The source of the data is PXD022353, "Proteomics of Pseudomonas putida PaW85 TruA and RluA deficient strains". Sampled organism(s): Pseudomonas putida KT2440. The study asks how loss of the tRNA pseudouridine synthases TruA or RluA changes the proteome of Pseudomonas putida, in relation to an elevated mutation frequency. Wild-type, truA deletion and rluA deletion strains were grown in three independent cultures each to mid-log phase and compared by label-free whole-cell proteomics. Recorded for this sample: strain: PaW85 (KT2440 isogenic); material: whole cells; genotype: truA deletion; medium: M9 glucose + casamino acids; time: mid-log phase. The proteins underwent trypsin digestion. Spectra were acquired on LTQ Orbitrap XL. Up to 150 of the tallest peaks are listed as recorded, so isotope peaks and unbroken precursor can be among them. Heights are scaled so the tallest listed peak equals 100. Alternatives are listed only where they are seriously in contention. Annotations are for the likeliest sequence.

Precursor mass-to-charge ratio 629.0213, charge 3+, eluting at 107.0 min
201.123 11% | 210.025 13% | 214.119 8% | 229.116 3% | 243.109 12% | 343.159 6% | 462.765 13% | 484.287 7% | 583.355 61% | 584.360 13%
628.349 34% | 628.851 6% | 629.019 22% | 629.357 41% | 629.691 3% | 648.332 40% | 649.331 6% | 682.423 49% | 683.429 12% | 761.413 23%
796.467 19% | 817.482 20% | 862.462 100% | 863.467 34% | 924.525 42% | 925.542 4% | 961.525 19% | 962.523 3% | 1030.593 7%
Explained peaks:
648.332: y5
761.413: y6
862.462: y7
961.525: y8
484.287: b4
583.355: b5
682.423: b6
796.467: b7
924.525: b8
462.765: b8(2+)
629.019: prec(3+)
201.123: int. VT
214.119: int. VN
229.116: int. LD
243.109: int. NQ
584.360: b5 iso1
629.357: prec(3+) iso1
629.691: prec(3+) iso2
649.331: y5 iso1
683.429: b6 iso1
863.467: y7 iso1
962.523: y8 iso1
Sequences that fit:
1) RLDVVVNQVTISEERK, probability 0.99
Modified residues: none
Formula: C80H141N25O27
Mass error: -0.4 ppm
Bonds covered: 8 of 15
Protein: Periplasmic cystine-binding protein (fliY, Q88RA6)
Taxon: Pseudomonas putida
Observed mass: 1884.042 Da
Stretches of unproven order: R1-V4, S12-K16